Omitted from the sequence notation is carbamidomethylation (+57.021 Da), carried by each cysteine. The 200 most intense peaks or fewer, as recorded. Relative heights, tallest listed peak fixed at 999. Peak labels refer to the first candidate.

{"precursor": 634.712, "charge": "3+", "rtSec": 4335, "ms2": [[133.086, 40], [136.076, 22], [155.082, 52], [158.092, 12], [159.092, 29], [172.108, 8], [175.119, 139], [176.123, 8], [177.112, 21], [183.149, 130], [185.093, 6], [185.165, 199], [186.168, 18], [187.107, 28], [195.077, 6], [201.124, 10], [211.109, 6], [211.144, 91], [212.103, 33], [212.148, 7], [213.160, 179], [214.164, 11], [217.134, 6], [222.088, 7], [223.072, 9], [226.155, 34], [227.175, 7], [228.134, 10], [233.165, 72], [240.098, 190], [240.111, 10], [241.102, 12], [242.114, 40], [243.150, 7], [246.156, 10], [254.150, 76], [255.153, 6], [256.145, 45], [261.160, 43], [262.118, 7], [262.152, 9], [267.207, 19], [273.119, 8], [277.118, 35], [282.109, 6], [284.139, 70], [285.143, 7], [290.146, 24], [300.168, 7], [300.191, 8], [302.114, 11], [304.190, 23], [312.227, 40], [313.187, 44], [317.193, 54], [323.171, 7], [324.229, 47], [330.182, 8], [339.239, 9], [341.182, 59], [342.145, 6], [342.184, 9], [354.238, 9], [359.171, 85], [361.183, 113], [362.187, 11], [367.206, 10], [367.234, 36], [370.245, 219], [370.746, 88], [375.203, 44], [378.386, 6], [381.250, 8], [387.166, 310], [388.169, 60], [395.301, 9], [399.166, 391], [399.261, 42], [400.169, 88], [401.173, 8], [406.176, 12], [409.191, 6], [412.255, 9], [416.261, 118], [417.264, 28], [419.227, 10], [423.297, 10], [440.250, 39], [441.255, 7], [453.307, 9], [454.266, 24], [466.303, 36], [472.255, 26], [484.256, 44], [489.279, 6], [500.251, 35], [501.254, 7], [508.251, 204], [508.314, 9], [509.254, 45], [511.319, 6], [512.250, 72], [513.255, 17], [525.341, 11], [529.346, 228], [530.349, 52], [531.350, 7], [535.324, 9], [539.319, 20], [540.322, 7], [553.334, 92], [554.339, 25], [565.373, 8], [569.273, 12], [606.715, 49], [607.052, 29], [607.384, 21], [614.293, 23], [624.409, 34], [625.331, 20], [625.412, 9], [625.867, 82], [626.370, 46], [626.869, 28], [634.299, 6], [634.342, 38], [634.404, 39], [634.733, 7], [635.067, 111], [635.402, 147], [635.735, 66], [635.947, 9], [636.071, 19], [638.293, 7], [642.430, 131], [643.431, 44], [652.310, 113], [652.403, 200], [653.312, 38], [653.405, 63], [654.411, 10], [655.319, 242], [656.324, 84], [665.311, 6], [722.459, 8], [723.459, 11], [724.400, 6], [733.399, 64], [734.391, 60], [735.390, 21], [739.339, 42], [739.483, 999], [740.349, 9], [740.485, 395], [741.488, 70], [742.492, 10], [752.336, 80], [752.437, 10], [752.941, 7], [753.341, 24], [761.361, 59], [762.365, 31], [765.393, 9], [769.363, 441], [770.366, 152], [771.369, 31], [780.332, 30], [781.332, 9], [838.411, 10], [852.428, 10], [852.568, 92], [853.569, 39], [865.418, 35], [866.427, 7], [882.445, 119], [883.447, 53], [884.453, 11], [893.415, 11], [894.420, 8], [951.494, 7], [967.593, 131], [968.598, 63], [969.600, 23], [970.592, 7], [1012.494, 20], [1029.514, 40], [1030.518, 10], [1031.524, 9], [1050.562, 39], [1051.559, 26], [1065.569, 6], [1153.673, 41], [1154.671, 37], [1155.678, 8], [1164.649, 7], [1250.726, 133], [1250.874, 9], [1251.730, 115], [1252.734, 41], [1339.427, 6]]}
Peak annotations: 175.119 is y1 | 246.156 is y2 | 317.193 is y3 | 416.261 is y4 | 529.346 is y5 | 642.430 is y6 | 739.483 is y7 | 370.245 is y7²⁺ | 852.568 is y8 | 967.593 is y9 | 1153.673 is y10 | 1250.726 is y11 | 625.867 is y11²⁺ | 752.437 is y14²⁺ | 213.160 is b2 | 312.227 is b3 | 399.261 is b4 | 553.334 is b6 | 652.403 is b7 | 1050.562 is b10 | 158.092 is y1-NH3 | 300.168 is y3-NH3 | 722.459 is y7-NH3 | 381.250 is b4-H2O | 535.324 is b6-H2O | 185.165 is a2 | 525.341 is a6 | 624.409 is a7 | 155.082 is int(PG) | 183.149 is int(IP-CO) | 185.093 is int(SP) | 187.107 is int(VS) | 211.144 is int(IP) | 227.175 is int(LL) | 242.114 is int(SPG) | 254.150 is int(PGV) | 256.145 is int(PW-CO) | 284.139 is int(PW) | 302.114 is int(WD) | 324.229 is int(IPL) | 341.182 is int(VSPG) | 399.166 is int(PWD) | 423.297 is int(PLLV) | 512.250 is int(PWDI) | 565.373 is int(PLLVAA) | 652.310 is int(PGVPWD) | 159.092 is imm. W | 176.123 is y1 M+1 | 186.168 is a2 M+1 | 212.148 is int(IP) M+1 | 214.164 is b2 M+1 | 255.153 is int(PGV) M+1 | 285.143 is int(PW) M+1 | 342.184 is int(VSPG) M+1 | 370.746 is y7²⁺ M+1 | 400.169 is int(PWD) M+1 | 401.173 is int(PWD) M+2 | 417.264 is y4 M+1 | 513.255 is int(PWDI) M+1 | 530.349 is y5 M+1 | 531.350 is y5 M+2 | 554.339 is b6 M+1 | 625.412 is a7 M+1 | 626.370 is y11²⁺ M+1 | 626.869 is y11²⁺ M+2 | 643.431 is y6 M+1 | 653.312 is int(PGVPWD) M+1 | 653.405 is b7 M+1 | 654.411 is b7 M+2 | 740.485 is y7 M+1 | 741.488 is y7 M+2 | 742.492 is y7 M+3 | 752.941 is y14²⁺ M+1 | 853.569 is y8 M+1 | 968.598 is y9 M+1 | 969.600 is y9 M+2 | 1051.559 is b10 M+1 | 1154.671 is y10 M+1 | 1155.678 is y10 M+2 | 1251.730 is y11 M+1 | 1252.734 is y11 M+2
Top hit: IVVSPGVPWDIPLLVAAR - 0.99
PTMs: none | Molecular formula: C91H148N22O22 | Intensity explained: 58% | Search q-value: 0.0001 | Source protein: UDP-N-acetylmuramoylalanine--D-glutamate ligase (murD, P73668) | Position in protein: 69-86

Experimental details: Sample organism: Synechocystis sp. PCC 6803 substr. GT-I. The sample: strain: PCC 6803 substrain GT-I; material: cells; medium: BG-11; setting: turbidostat photobioreactor, artificial day-night light regime, 7% CO2. Peptides were generated by digestion with trypsin. Recorded with HCD fragmentation (instrument: Q Exactive HF).